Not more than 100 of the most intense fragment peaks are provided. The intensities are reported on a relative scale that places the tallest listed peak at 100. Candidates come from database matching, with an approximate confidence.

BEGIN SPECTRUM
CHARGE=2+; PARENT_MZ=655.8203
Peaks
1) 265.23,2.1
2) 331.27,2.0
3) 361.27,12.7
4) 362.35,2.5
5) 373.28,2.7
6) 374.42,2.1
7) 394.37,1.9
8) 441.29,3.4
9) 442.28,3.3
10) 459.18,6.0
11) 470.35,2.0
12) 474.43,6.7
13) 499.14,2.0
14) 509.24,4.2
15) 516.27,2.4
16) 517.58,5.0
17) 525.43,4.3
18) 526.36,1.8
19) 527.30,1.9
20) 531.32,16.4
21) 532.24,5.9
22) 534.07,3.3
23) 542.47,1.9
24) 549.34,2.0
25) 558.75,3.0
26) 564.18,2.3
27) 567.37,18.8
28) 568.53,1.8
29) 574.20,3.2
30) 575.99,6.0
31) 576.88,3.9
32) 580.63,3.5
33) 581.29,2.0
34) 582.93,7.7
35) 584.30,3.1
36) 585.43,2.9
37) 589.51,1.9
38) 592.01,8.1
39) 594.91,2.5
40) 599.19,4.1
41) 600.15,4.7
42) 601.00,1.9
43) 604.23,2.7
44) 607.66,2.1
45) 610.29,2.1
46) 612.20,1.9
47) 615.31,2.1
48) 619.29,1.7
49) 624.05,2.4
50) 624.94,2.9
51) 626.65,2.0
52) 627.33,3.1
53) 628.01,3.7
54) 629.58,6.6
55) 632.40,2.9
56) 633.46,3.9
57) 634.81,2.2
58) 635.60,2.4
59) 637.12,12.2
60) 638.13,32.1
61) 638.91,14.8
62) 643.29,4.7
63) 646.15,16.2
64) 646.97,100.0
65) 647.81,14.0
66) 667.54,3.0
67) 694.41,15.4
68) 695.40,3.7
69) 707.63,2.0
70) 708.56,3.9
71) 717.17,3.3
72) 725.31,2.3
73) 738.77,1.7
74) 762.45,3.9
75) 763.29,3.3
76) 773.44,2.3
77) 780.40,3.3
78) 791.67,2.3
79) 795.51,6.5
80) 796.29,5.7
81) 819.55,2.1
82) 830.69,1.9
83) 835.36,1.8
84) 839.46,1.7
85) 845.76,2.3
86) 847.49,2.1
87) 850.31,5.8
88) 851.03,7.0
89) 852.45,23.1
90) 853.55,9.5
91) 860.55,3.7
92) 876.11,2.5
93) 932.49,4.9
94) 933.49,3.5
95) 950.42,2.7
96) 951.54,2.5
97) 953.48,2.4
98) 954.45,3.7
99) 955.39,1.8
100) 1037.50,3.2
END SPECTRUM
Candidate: GADNTGTYGLSVR (confidence 0.99)
Modifications: none; Error: -0.1 ppm; Matched intensity: 41%; Backbone bonds with an ion: 9 of 12; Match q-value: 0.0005; Observed mass: 1309.626 Da; Order taken from the database: G1-A2, D3-N4, V12-R13
Marked peaks: 361.27 [y(3)]; 474.43 [y(4)]; 531.32 [y(5)]; 694.41 [y(6)]; 795.51 [y(7)]; 852.45 [y(8)]; 953.48 [y(9)]; 592.01 [y(11)(2+)]; 459.18 [b(5)]; 516.27 [b(6)]; 780.40 [b(8)]; 950.42 [b(10)]; 1037.50 [b(11)]; 932.49 [b(10)-H2O]; 646.97 [p-H2O(2+)]; 362.35 [y(3) M+1]; 532.24 [y(5) M+1]; 695.40 [y(6) M+1]; 853.55 [y(8) M+1]

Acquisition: The study's record names Bathymodiolus thermophilus and Bathymodiolus azoricus. Conditions of this sample: material: gill tissue. Protease used: trypsin. Expect fragment mass errors of up to 0.5 m/z.